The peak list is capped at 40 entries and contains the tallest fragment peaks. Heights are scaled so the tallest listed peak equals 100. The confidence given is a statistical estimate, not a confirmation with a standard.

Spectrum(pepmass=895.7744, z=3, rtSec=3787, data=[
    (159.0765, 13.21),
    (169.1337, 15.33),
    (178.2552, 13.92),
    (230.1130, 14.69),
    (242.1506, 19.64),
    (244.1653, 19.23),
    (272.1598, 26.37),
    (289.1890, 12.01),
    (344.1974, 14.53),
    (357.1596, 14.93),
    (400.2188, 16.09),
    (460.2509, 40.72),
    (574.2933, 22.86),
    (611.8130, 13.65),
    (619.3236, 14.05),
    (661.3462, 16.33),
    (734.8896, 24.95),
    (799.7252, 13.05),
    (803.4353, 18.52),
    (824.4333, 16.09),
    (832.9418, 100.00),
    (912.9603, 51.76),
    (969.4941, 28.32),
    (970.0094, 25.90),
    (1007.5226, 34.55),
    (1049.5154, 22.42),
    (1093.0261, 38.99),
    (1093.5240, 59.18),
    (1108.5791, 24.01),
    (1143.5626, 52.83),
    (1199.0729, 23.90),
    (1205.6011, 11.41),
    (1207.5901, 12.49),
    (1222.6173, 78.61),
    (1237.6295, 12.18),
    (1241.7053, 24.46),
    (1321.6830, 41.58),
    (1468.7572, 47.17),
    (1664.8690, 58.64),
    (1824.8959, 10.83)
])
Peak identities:
460.2509 → y4
574.2933 → y5 +N
803.4353 → y7 +TK
1007.5226 → y9 +GF
1108.5791 → y10 +T
1222.6173 → y11 +N
611.8130 → y11++
1321.6830 → y12 +V
661.3462 → y12++
1468.7572 → y13 +F
734.8896 → y13++
1664.8690 → y15 +PV
832.9418 → y15++
1824.8959 → y16 +C(cam)
912.9603 → y16++
969.4941 → y17++ +L
1049.5154 → y18++ +C(cam)
1093.0261 → y19++ +S
1143.5626 → y20++ +T
1207.5901 → y21++ +Q
159.0765 → b2 +TG
272.1598 → b3 +I
400.2188 → b4 +Q
824.4333 → y15-NH3++
1199.0729 → y21-NH3++
244.1653 → a3
230.1130 → internal-QT
242.1506 → internal-IQ
344.1974 → internal-PVF
357.1596 → internal-C(cam)PV
1093.5240 → y19++ isotope
Top hit: TGIQTSC(cam)LC(cam)PVFVNTGFTKNPSTR (confidence 99%)
Mods: carbamidomethylation on C7 and carbamidomethylation on C9
Chemical formula: C115H185N33O37S2
Calculated monoisotopic mass: 2684.3051 Da
Mass error: -1.4 ppm
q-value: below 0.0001
Measured neutral mass: 2684.301 Da

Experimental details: The origin of the sample is Mus musculus. Digestion: trypsin. Spectra from Orbitrap Fusion Lumos, fragmentation method HCD.